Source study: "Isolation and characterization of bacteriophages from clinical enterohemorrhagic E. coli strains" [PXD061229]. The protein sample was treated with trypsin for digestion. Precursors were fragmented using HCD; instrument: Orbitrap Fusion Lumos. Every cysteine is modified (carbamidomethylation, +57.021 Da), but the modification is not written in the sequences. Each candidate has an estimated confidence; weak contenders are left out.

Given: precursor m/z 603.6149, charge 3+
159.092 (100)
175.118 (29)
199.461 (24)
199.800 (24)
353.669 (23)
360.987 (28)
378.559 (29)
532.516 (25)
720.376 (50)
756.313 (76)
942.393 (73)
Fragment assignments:
mz,ion
175.118,y1
756.313,y6
942.393,y7
720.376,b6
159.092,W immonium
Leading candidate: LHQINNFWSDSEYR [0.90]
Calculated mass: 1807.8278 Da | Precursor error: -2.7 ppm | Share of listed intensity explained: 68% | Bond coverage: 4 of 13 | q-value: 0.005 | Neutral mass: 1807.823 Da | Residues the ladder does not order: L1-N6, S9-Y13